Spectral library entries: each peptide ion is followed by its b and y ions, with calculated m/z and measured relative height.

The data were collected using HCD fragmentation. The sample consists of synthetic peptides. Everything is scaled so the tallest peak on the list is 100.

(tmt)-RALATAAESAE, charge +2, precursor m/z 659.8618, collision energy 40
mz 148.060, intensity 70, annotation y1+
mz 219.098, intensity 35, annotation y2+
mz 306.130, intensity 5, annotation y3+
mz 371.742, intensity 29, annotation b5++
mz 386.271, intensity 12, annotation b1+
mz 407.261, intensity 82, annotation b6++
mz 442.779, intensity 80, annotation b7++
mz 457.308, intensity 4, annotation b2+
mz 507.301, intensity 100, annotation b8++
mz 550.817, intensity 36, annotation b9++
mz 570.393, intensity 6, annotation b3+
mz 586.335, intensity 4, annotation b10++
mz 641.430, intensity 5, annotation b4+
mz 742.477, intensity 16, annotation b5+
mz 813.514, intensity 27, annotation b6+
mz 884.552, intensity 23, annotation b7+
mz 1013.594, intensity 22, annotation b8+
mz 1100.626, intensity 5, annotation b9+

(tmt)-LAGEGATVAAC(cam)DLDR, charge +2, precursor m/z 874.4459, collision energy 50
mz 175.119, intensity 100, annotation y1+
mz 290.146, intensity 8, annotation y2+
mz 343.254, intensity 46, annotation b1+
mz 403.230, intensity 26, annotation y3+
mz 414.291, intensity 23, annotation b2+
mz 471.313, intensity 16, annotation b3+
mz 518.257, intensity 2, annotation y4+
mz 600.355, intensity 20, annotation b4+
mz 657.377, intensity 31, annotation b5+
mz 728.414, intensity 19, annotation b6+
mz 829.462, intensity 9, annotation b7+
mz 928.530, intensity 1, annotation b8+

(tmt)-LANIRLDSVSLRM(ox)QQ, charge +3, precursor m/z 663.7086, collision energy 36
mz 147.076, intensity 9, annotation y1+
mz 275.135, intensity 2, annotation y2+
mz 343.254, intensity 9, annotation b1+
mz 399.263, intensity 20, annotation b5++
mz 414.291, intensity 7, annotation b2+
mz 422.170, intensity 2, annotation y3+
mz 455.805, intensity 2, annotation b6++
mz 513.319, intensity 100, annotation b7++
mz 528.334, intensity 24, annotation b3+
mz 556.835, intensity 9, annotation b8++
mz 606.369, intensity 10, annotation b9++
mz 641.418, intensity 12, annotation b4+
mz 649.885, intensity 23, annotation b10++
mz 706.427, intensity 11, annotation b11++
mz 778.388, intensity 5, annotation y6+
mz 784.478, intensity 2, annotation b12++
mz 823.936, intensity 2, annotation y14++
mz 964.488, intensity 10, annotation y8+
mz 1079.515, intensity 2, annotation y9+
mz 1192.599, intensity 1, annotation y10+

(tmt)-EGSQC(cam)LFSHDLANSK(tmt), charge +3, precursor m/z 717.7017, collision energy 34
mz 359.213, intensity 7, annotation b1+
mz 376.276, intensity 23, annotation y1+
mz 416.234, intensity 2, annotation b2+
mz 463.308, intensity 24, annotation y2+
mz 503.266, intensity 7, annotation b3+
mz 507.283, intensity 24, annotation y7++
mz 550.799, intensity 9, annotation y8++
mz 577.351, intensity 49, annotation y3+
mz 631.325, intensity 18, annotation b4+
mz 638.303, intensity 8, annotation b9++
mz 648.388, intensity 60, annotation y4+
mz 680.875, intensity 2, annotation y10++
mz 695.817, intensity 100, annotation b10++
mz 752.359, intensity 23, annotation b11++
mz 761.472, intensity 42, annotation y5+
mz 787.877, intensity 12, annotation b12++
mz 791.356, intensity 31, annotation b5+
mz 844.899, intensity 3, annotation b13++
mz 876.499, intensity 41, annotation y6+
mz 904.440, intensity 25, annotation b6+
mz 1013.558, intensity 9, annotation y7+
mz 1051.508, intensity 18, annotation b7+
mz 1100.590, intensity 8, annotation y8+
mz 1138.540, intensity 16, annotation b8+
mz 1247.658, intensity 2, annotation y9+

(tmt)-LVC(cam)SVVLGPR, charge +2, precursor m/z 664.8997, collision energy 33
mz 175.119, intensity 15, annotation y1+
mz 272.172, intensity 10, annotation y2+
mz 329.193, intensity 18, annotation y3+
mz 343.254, intensity 100, annotation b1+
mz 442.323, intensity 43, annotation b2+
mz 541.346, intensity 9, annotation y5+
mz 602.353, intensity 15, annotation b3+
mz 640.414, intensity 8, annotation y6+
mz 689.385, intensity 24, annotation b4+
mz 727.446, intensity 20, annotation y7+
mz 788.454, intensity 50, annotation b5+
mz 887.522, intensity 91, annotation b6+
mz 986.545, intensity 71, annotation y9+
mz 1000.606, intensity 35, annotation b7+
mz 1057.628, intensity 19, annotation b8+

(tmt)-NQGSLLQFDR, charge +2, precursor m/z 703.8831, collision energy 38
mz 175.119, intensity 100, annotation y1+
mz 290.146, intensity 5, annotation y2+
mz 344.213, intensity 30, annotation b1+
mz 437.214, intensity 7, annotation y3+
mz 472.272, intensity 18, annotation b2+
mz 529.293, intensity 11, annotation b3+
mz 565.273, intensity 7, annotation y4+
mz 616.325, intensity 37, annotation b4+
mz 678.357, intensity 7, annotation y5+
mz 729.409, intensity 51, annotation b5+
mz 791.441, intensity 4, annotation y6+
mz 842.493, intensity 28, annotation b6+
mz 878.473, intensity 4, annotation y7+
mz 935.495, intensity 14, annotation y8+
mz 970.552, intensity 12, annotation b7+
mz 1063.553, intensity 9, annotation y9+
mz 1232.647, intensity 14, annotation b9+

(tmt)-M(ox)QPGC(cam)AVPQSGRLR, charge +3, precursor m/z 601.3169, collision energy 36
mz 175.119, intensity 17, annotation y1+
mz 251.166, intensity 1, annotation y4++
mz 288.203, intensity 3, annotation y2+
mz 294.682, intensity 3, annotation y5++
mz 358.712, intensity 1, annotation y6++
mz 377.206, intensity 6, annotation b1+
mz 407.238, intensity 77, annotation y7++
mz 456.772, intensity 7, annotation y8++
mz 492.291, intensity 4, annotation y9++
mz 501.326, intensity 3, annotation y4+
mz 505.264, intensity 26, annotation b2+
mz 588.358, intensity 7, annotation y5+
mz 600.817, intensity 3, annotation y11++
mz 649.343, intensity 26, annotation y12++
mz 659.338, intensity 14, annotation b4+
mz 713.373, intensity 9, annotation y13++
mz 716.416, intensity 7, annotation y6+
mz 757.874, intensity 3, annotation b12++
mz 813.469, intensity 100, annotation y7+
mz 819.369, intensity 13, annotation b5+
mz 890.406, intensity 29, annotation b6+
mz 912.537, intensity 4, annotation y8+
mz 983.574, intensity 3, annotation y9+
mz 989.475, intensity 8, annotation b7+
mz 1297.679, intensity 2, annotation y12+

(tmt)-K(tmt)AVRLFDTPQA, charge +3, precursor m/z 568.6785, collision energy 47
mz 218.114, intensity 9, annotation y2+
mz 294.218, intensity 16, annotation b1++
mz 315.166, intensity 15, annotation y3+
mz 329.736, intensity 34, annotation b2++
mz 379.270, intensity 39, annotation b3++
mz 457.321, intensity 28, annotation b4++
mz 513.863, intensity 8, annotation b5++
mz 644.911, intensity 100, annotation b7++
mz 658.465, intensity 4, annotation b2+
mz 695.435, intensity 3, annotation b8++
mz 757.534, intensity 5, annotation b3+

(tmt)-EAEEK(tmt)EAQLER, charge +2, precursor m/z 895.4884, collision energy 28
mz 175.119, intensity 100, annotation y1+
mz 304.162, intensity 8, annotation y2+
mz 359.213, intensity 40, annotation b1+
mz 417.246, intensity 8, annotation y3+
mz 430.250, intensity 15, annotation b2+
mz 545.304, intensity 7, annotation y4+
mz 551.825, intensity 27, annotation y7++
mz 559.292, intensity 22, annotation b3+
mz 587.821, intensity 8, annotation b6++
mz 616.341, intensity 79, annotation y5+
mz 623.340, intensity 9, annotation b7++
mz 680.867, intensity 6, annotation y9++
mz 687.369, intensity 34, annotation b8++
mz 688.335, intensity 17, annotation b4+
mz 716.386, intensity 63, annotation y10++
mz 743.911, intensity 22, annotation b9++
mz 745.384, intensity 14, annotation y6+
mz 808.433, intensity 50, annotation b10++
mz 1045.593, intensity 13, annotation b5+
mz 1102.642, intensity 26, annotation y7+
mz 1174.636, intensity 31, annotation b6+
mz 1231.684, intensity 20, annotation y8+
mz 1245.673, intensity 10, annotation b7+
mz 1360.727, intensity 15, annotation y9+
mz 1373.731, intensity 20, annotation b8+
mz 1431.764, intensity 37, annotation y10+
mz 1486.815, intensity 13, annotation b9+
mz 1615.858, intensity 51, annotation b10+

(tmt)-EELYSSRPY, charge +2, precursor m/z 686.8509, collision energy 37
mz 182.081, intensity 4, annotation y1+
mz 279.134, intensity 100, annotation y2+
mz 359.213, intensity 35, annotation b1+
mz 435.235, intensity 8, annotation y3+
mz 488.255, intensity 75, annotation b2+
mz 522.267, intensity 10, annotation y4+
mz 547.788, intensity 66, annotation b7++
mz 596.314, intensity 9, annotation b8++
mz 601.339, intensity 93, annotation b3+
mz 609.299, intensity 16, annotation y5+
mz 764.403, intensity 73, annotation b4+
mz 772.362, intensity 22, annotation y6+
mz 851.435, intensity 51, annotation b5+
mz 885.446, intensity 46, annotation y7+
mz 938.467, intensity 27, annotation b6+
mz 1014.489, intensity 43, annotation y8+

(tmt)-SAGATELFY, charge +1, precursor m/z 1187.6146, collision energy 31
mz 317.202, intensity 12, annotation b1+
mz 329.150, intensity 2, annotation y2+
mz 388.239, intensity 13, annotation b2+
mz 445.261, intensity 17, annotation b3+
mz 516.298, intensity 28, annotation b4+
mz 617.346, intensity 26, annotation b5+
mz 746.388, intensity 100, annotation b6+
mz 859.472, intensity 65, annotation b7+
mz 1006.541, intensity 29, annotation b8+

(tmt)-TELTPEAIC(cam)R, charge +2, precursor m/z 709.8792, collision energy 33
mz 175.119, intensity 64, annotation y1+
mz 331.218, intensity 33, annotation b1+
mz 335.150, intensity 12, annotation y2+
mz 460.260, intensity 64, annotation b2+
mz 519.271, intensity 59, annotation y4+
mz 573.345, intensity 48, annotation b3+
mz 648.313, intensity 5, annotation y5+
mz 674.392, intensity 100, annotation b4+
mz 745.366, intensity 69, annotation y6+
mz 846.414, intensity 31, annotation y7+
mz 900.488, intensity 42, annotation b6+
mz 959.498, intensity 34, annotation y8+
mz 971.525, intensity 45, annotation b7+
mz 1084.609, intensity 25, annotation b8+
mz 1088.541, intensity 22, annotation y9+
mz 1244.639, intensity 11, annotation b9+

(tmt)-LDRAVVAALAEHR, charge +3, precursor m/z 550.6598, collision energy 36
mz 175.119, intensity 75, annotation y1+
mz 256.632, intensity 1, annotation y4++
mz 307.695, intensity 18, annotation b3++
mz 312.178, intensity 100, annotation y2+
mz 313.174, intensity 17, annotation y5++
mz 343.213, intensity 7, annotation b4++
mz 343.254, intensity 3, annotation b1+
mz 348.693, intensity 2, annotation y6++
mz 392.748, intensity 10, annotation b5++
mz 441.220, intensity 5, annotation y3+
mz 442.282, intensity 11, annotation b6++
mz 458.281, intensity 16, annotation b2+
mz 477.800, intensity 16, annotation b7++
mz 512.258, intensity 18, annotation y4+
mz 513.319, intensity 36, annotation b8++
mz 569.861, intensity 42, annotation b9++
mz 596.849, intensity 18, annotation y11++
mz 605.379, intensity 47, annotation b10++
mz 614.382, intensity 2, annotation b3+
mz 625.342, intensity 14, annotation y5+
mz 669.901, intensity 78, annotation b11++
mz 696.379, intensity 17, annotation y6+
mz 738.430, intensity 13, annotation b12++
mz 767.416, intensity 31, annotation y7+
mz 784.488, intensity 2, annotation b5+
mz 866.484, intensity 11, annotation y8+
mz 883.556, intensity 2, annotation b6+
mz 954.593, intensity 2, annotation b7+
mz 965.553, intensity 3, annotation y9+
mz 1025.630, intensity 5, annotation b8+
mz 1036.590, intensity 5, annotation y10+
mz 1138.715, intensity 1, annotation b9+
mz 1209.752, intensity 2, annotation b10+
mz 1338.794, intensity 5, annotation b11+

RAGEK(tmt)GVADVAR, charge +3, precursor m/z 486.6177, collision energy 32
mz 175.119, intensity 40, annotation y1+
mz 345.224, intensity 44, annotation y3+
mz 414.210, intensity 4, annotation b4+
mz 414.748, intensity 3, annotation b6++
mz 464.282, intensity 4, annotation b7++
mz 499.801, intensity 4, annotation b8++
mz 522.822, intensity 6, annotation y8++
mz 531.289, intensity 4, annotation y5+
mz 557.314, intensity 100, annotation b9++
mz 606.849, intensity 19, annotation b10++
mz 615.854, intensity 10, annotation y10++
mz 642.367, intensity 30, annotation b11++
mz 651.372, intensity 55, annotation y11++
mz 687.378, intensity 3, annotation y7+